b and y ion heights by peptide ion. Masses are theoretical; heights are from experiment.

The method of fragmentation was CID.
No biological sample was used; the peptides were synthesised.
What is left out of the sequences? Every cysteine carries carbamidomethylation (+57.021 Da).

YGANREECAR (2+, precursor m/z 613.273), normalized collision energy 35
(175.119,9) y1
(221.092,19) b2
(246.156,13) y2
(292.129,5) b3
(332.640,1) y5 2+
(346.162,2) b6 2+
(406.172,84) b4
(410.683,23) b7 2+
(467.712,14) y7 2+
(490.698,2) b8 2+
(503.230,22) y8 2+
(526.217,4) b9 2+
(531.741,17) y9 2+
(535.229,88) y4
(562.273,17) b5
(664.272,56) y5
(691.316,52) b6
(820.373,100) y6
(980.389,17) b8
(1051.426,43) b9

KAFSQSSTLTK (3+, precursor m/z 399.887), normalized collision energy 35
(281.653,15) b5 2+
(318.682,5) y6 2+
(325.169,15) b6 2+
(361.245,5) y3
(382.711,100) y7 2+
(462.292,15) y4
(526.275,10) b10 2+
(549.324,15) y5
(562.298,5) b5
(636.356,20) y6

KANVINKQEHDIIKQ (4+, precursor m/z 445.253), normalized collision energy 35
(147.076,10) y1
(194.631,2) y3 2+
(275.171,6) y2
(308.687,1) y5 2+
(337.514,2) y8 3+
(342.529,1) b9 3+
(377.216,5) y6 2+
(380.212,4) y9 3+
(388.255,31) y3
(413.251,18) b4
(418.226,6) y10 3+
(426.558,21) b11 3+
(455.921,2) y11 3+
(464.253,4) b12 3+
(488.944,4) y12 3+
(501.340,17) y4
(501.947,5) b13 3+
(505.767,5) y8 2+
(513.291,4) b9 2+
(526.335,10) b5
(550.637,100) y14 3+
(569.814,13) y9 2+
(581.820,8) b10 2+
(616.366,17) y5
(626.836,42) y10 2+
(639.333,6) b11 2+
(640.378,1) b6
(683.378,6) y11 2+
(695.875,10) b12 2+
(732.912,1) y12 2+
(752.418,32) b13 2+
(753.425,6) y6

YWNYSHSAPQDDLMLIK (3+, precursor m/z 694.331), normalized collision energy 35
(260.197,1) y2
(350.150,11) b2
(464.193,2) b3
(504.321,2) y4
(505.212,6) b8 2+
(536.789,42) y9 2+
(572.308,2) y10 2+
(617.405,5) y5
(627.256,2) b4
(675.281,2) b11 2+
(684.353,4) y12 2+
(727.869,7) y13 2+
(732.432,4) y6
(789.336,2) b13 2+
(809.401,14) y14 2+
(847.459,9) y7
(854.857,2) b14 2+
(866.422,100) y15 2+
(911.399,3) b15 2+
(959.462,13) y16 2+
(967.941,4) b16 2+
(975.518,3) y8
(1009.416,22) b8
(1072.571,13) y9
(1230.640,1) y11

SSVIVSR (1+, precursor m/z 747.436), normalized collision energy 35
(262.151,13) y2
(274.140,64) b3
(361.219,11) y3
(387.224,100) b4
(474.303,19) y4
(486.292,47) b5
(573.372,33) y5
(660.404,8) y6

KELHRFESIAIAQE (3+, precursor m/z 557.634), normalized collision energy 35
(258.145,8) b2
(276.119,6) y2
(347.156,8) y3
(460.240,2) y4
(470.754,1) b7 2+
(514.270,1) b8 2+
(531.277,1) y5
(570.812,6) b9 2+
(606.330,20) b10 2+
(662.872,77) b11 2+
(698.391,65) b12 2+
(707.378,3) y12 2+
(762.420,100) b13 2+
(771.899,1) y13 2+

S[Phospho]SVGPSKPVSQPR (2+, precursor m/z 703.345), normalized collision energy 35
(255.038,1) b2
(272.172,10) y2
(354.106,3) b3
(400.230,3) y3
(406.243,1) y7 2+
(411.128,2) b4
(487.262,10) y4
(498.285,20) y9 2+
(526.796,100) y10 2+
(567.763,3) b11 2+
(576.330,31) y11 2+
(595.212,1) b6
(616.290,4) b12 2+
(619.846,63) y12 2+
(683.383,100) y6
(723.307,3) b7
(811.478,11) y7
(898.510,1) y8
(995.563,9) y9
(1006.461,1) b10
(1052.585,11) y10
(1134.519,4) b11

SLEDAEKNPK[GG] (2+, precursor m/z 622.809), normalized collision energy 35
(201.123,11) b2
(261.156,20) y1
(330.166,6) b3
(358.208,100) y2
(365.198,1) y5 2+
(387.187,2) b7 2+
(400.717,4) y6 2+
(444.209,1) b8 2+
(445.193,9) b4
(458.230,13) y7 2+
(472.251,27) y3
(492.735,2) b9 2+
(516.230,16) b5
(522.751,37) y8 2+
(579.293,8) y9 2+
(600.346,78) y4
(645.273,21) b6
(729.389,37) y5
(773.368,13) b7
(800.426,24) y6
(887.411,77) b8
(915.453,34) y7
(984.463,10) b9
(1044.496,16) y8

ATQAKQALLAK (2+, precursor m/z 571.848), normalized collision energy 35
(173.092,3) b2
(218.150,44) y2
(301.151,19) b3
(331.234,44) y3
(350.193,3) b7 2+
(372.188,33) b4
(386.258,4) y7 2+
(406.735,7) b8 2+
(421.777,7) y8 2+
(444.318,26) y4
(463.277,10) b9 2+
(485.806,69) y9 2+
(498.795,8) b10 2+
(500.283,10) b5
(515.355,37) y5
(536.330,75) y10 2+
(628.341,16) b6
(643.414,84) y6
(699.378,19) b7
(771.509,88) y7
(812.462,47) b8
(842.546,100) y8
(925.547,59) b9
(970.604,25) y9
(996.584,55) b10

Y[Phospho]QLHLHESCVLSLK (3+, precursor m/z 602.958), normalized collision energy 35
(230.660,1) y4 2+
(260.197,5) y2
(280.194,1) y5 2+
(311.623,11) b4 2+
(347.229,9) y3
(360.210,5) y6 2+
(372.096,27) b2
(403.726,2) y7 2+
(436.694,21) b6 2+
(460.313,12) y4
(468.247,9) y8 2+
(485.180,6) b3
(501.216,35) b7 2+
(536.776,20) y9 2+
(544.732,12) b8 2+
(559.381,23) y5
(593.318,61) y10 2+
(622.238,10) b4
(624.747,8) b9 2+
(661.848,59) y11 2+
(674.281,16) b10 2+
(718.390,100) y12 2+
(719.412,26) y6
(730.823,10) b11 2+
(735.323,10) b5
(774.339,16) b12 2+
(782.419,5) y13 2+
(806.444,28) y7
(830.881,3) b13 2+
(872.381,13) b6
(935.487,19) y8
(1001.424,2) b7
(1072.546,7) y9
(1185.630,2) y10

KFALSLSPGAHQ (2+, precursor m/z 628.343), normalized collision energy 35
(276.171,18) b2
(284.135,16) y2
(298.643,7) y6 2+
(330.708,5) b6 2+
(347.208,7) b3
(355.172,11) y3
(374.224,2) b7 2+
(398.701,7) y8 2+
(412.194,11) y4
(451.261,7) b9 2+
(455.243,7) y9 2+
(460.292,36) b4
(486.779,7) b10 2+
(509.247,82) y5
(547.324,23) b5
(555.309,100) b11 2+
(564.296,59) y11 2+
(596.279,100) y6
(660.408,30) b6
(709.363,25) y7
(747.440,50) b7
(796.395,70) y8
(844.493,7) b8
(901.514,7) b9
(909.479,23) y9
(972.551,39) b10
(980.516,52) y10
(1109.610,68) b11
(1127.584,41) y11

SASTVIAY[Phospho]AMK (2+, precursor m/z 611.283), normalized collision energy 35
(246.108,2) b3
(278.153,4) y2
(347.156,2) b4
(349.190,9) y3
(388.674,4) y6 2+
(438.208,2) y7 2+
(446.225,22) b5
(488.732,8) y8 2+
(532.248,24) y9 2+
(559.309,12) b6
(567.767,7) y10 2+
(592.220,28) y4
(630.346,6) b7
(663.257,32) y5
(776.341,100) y6
(873.375,6) b8
(875.410,15) y7
(944.412,8) b9
(976.457,9) y8
(1063.489,11) y9
(1075.453,13) b10